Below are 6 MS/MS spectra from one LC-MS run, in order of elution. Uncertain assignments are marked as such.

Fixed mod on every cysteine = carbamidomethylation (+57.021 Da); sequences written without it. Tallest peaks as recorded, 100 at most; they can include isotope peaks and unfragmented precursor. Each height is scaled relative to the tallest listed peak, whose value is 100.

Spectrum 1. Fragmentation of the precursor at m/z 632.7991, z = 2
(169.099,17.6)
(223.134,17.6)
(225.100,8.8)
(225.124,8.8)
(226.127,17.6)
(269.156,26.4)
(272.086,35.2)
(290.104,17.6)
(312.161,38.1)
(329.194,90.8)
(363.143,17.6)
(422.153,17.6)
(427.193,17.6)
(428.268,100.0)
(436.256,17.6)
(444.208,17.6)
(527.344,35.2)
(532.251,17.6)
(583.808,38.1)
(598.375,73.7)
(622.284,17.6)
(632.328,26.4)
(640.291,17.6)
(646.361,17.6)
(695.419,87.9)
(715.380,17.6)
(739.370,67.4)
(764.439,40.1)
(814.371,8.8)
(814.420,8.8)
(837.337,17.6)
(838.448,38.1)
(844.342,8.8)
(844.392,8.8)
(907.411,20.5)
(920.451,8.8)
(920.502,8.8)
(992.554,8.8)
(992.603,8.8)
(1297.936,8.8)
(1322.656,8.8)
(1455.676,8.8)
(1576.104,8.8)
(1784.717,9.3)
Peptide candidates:
  SSDLS[+79.9663]PAVVPGR [0.99]
Ions assigned: 169.099 PA internal, 272.086 b3-H2O, 290.104 b3, 312.161 y3-NH3, 329.194 y3, 428.268 y4, 583.808 prec-H3PO4++, 598.375 y6, 640.291 b7-H3PO4, 695.419 y7, 739.370 b8-H3PO4, 764.439 y8-H3PO4, 837.337 b8, 838.448 b9-H3PO4, 844.392 y8-H2O, 992.554 y10-H3PO4

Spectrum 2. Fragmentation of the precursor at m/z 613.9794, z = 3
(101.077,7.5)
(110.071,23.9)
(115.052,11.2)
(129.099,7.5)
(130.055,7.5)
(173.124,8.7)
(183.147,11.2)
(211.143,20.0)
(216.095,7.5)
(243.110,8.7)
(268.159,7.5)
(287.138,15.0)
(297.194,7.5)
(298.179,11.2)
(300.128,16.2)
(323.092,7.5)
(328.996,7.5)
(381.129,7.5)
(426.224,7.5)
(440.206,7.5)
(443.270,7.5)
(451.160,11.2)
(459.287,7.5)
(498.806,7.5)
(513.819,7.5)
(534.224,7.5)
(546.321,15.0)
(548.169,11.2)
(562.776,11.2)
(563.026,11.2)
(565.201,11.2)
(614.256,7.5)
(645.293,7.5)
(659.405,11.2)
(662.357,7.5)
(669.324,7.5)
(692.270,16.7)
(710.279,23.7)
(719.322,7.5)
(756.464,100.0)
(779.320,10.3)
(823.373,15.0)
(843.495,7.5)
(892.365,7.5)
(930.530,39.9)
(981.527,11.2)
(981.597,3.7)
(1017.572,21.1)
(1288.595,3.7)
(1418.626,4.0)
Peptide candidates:
  NQHSDQLSSSPISQAIK [0.99]
Ions assigned: 110.071 immonium H, 211.143 PI internal, 243.110 b2, 287.138 SQA internal, 298.179 SPI internal, 459.287 y4, 534.224 b10-NH3++, 546.321 y5, 565.201 b5-NH3, 659.405 y6, 692.270 b6-H2O, 710.279 b6, 756.464 y7, 823.373 b7, 843.495 y8, 930.530 y9, 1017.572 y10

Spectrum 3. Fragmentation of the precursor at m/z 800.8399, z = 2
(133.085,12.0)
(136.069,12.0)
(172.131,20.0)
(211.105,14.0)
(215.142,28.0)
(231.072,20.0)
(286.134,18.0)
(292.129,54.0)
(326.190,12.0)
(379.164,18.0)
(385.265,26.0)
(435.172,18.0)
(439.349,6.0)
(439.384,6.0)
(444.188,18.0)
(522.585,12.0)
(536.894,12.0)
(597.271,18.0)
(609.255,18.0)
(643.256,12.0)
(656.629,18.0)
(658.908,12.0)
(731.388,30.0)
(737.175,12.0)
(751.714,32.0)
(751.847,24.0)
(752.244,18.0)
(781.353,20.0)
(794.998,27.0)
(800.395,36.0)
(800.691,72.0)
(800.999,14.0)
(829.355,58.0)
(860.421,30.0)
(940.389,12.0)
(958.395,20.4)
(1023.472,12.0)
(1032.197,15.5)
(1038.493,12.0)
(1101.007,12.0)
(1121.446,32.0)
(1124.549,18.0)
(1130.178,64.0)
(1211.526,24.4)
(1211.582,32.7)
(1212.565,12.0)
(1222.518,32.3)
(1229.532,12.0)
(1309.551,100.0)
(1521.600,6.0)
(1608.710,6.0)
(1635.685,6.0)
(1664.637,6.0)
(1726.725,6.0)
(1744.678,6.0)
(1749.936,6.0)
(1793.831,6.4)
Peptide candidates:
  YQSTYEGYGS[+79.9663]PIR [0.90]
Ions assigned: 292.129 b2, 379.164 b3, 731.388 y7-H3PO4, 751.847 prec-H3PO4++, 829.355 y7, 860.421 y8-H3PO4, 940.389 y8-H2O, 958.395 y8, 1023.472 y9-H3PO4, 1121.446 y9, 1124.549 y10-H3PO4, 1211.582 y11-H3PO4, 1222.518 y10, 1309.551 y11

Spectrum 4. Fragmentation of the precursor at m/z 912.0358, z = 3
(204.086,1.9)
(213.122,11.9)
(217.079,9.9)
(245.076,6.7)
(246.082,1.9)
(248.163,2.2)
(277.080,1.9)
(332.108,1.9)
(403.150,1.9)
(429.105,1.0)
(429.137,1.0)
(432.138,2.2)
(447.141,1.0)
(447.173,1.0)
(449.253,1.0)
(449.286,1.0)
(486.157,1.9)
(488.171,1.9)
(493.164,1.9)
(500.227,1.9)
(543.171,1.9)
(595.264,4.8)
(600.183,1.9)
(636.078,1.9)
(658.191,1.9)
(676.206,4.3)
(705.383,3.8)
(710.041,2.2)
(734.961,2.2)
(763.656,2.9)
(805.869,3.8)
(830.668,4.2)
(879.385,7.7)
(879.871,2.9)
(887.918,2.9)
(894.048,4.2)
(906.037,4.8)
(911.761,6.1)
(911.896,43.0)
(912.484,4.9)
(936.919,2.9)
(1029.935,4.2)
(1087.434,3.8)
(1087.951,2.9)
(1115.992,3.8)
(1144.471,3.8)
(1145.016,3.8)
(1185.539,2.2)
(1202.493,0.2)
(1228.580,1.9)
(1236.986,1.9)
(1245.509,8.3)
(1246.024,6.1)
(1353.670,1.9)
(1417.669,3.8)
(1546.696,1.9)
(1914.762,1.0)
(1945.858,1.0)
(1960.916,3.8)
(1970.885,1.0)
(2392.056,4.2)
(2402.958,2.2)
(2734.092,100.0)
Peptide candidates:
  DESDGGDGET[+79.9663]ESQRLDEEEQTVTK [0.45]
  DESDGGDGETES[+79.9663]QRLDEEEQTVTK [0.40]
  DESDGGDGETESQRLDEEEQT[+79.9663]VTK [0.05]
Localization is not certain.
Ions assigned for the leading candidate: 217.079 a2, 245.076 b2, 246.082 b2 iso1, 248.163 y2, 332.108 b3, 447.141 b4, 543.171 b6-H2O, 658.191 b7-H2O, 676.206 b7, 705.383 y6, 879.385 prec-H3PO4+++, 887.918 y15-H3PO4++, 906.037 prec-H2O+++, 936.919 y15++, 1029.935 y17++, 1115.992 y19++, 1144.471 y20++, 1236.986 y22-NH3++, 1245.509 y22++, 1960.916 y17-H3PO4, 2392.056 y22-H3PO4, 2402.958 y21, 2734.092 prec

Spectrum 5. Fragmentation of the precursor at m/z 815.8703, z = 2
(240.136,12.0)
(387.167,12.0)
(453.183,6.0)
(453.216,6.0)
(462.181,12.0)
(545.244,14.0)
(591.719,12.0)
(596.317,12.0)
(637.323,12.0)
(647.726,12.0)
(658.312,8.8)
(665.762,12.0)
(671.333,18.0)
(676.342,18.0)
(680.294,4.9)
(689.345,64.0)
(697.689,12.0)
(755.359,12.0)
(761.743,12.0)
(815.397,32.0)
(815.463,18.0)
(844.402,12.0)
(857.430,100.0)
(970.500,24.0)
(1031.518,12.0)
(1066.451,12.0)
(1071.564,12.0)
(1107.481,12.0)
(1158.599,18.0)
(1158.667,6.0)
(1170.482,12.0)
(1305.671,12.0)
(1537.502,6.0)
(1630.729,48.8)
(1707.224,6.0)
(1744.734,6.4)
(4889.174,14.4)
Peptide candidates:
  TGS[+79.9663]FSTLPAPPSSSSK [0.45]
  T[+79.9663]GSFSTLPAPPSSSSK [0.45]
Localization is not certain.
Ions assigned for the leading candidate: 671.333 y7-H2O, 689.345 y7, 857.430 y9, 1071.564 y11, 1158.599 y12, 1305.671 y13, 1630.729 prec

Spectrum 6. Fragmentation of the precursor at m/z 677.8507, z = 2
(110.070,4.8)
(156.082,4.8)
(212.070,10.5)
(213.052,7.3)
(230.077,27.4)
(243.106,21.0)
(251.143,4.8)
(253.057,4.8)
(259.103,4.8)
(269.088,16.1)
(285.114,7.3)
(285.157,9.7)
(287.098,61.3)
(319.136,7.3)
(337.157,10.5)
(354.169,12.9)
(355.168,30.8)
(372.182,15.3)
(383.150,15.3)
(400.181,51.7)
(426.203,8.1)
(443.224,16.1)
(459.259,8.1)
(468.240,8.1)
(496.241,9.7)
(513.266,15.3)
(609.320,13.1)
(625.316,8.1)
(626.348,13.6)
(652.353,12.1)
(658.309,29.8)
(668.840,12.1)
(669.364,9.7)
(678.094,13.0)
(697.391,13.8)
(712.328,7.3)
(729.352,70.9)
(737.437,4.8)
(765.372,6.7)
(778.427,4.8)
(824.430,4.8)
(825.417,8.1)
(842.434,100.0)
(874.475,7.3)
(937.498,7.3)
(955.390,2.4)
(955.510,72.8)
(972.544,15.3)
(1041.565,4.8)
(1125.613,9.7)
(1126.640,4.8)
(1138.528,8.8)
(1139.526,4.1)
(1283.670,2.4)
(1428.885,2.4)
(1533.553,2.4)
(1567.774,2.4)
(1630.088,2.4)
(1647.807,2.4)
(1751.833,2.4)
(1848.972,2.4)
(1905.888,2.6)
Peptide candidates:
  DQAVVLATTKT[+79.9663]K [0.75]
  DQAVVLATT[+79.9663]KTK [0.10]
Localization is not certain.
Ions assigned for the leading candidate: 496.241 b5-NH3, 513.266 b5, 609.320 b6-NH3, 626.348 b6, 658.309 y5, 668.840 prec-H2O++, 697.391 b7, 712.328 y6-NH3, 729.352 y6, 824.430 y7-H2O, 825.417 y7-NH3, 842.434 y7

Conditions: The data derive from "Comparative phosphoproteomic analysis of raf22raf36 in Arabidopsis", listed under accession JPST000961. Sample from Arabidopsis thaliana. For digestion, trypsin was used. MS instrument: TripleTOF 5600.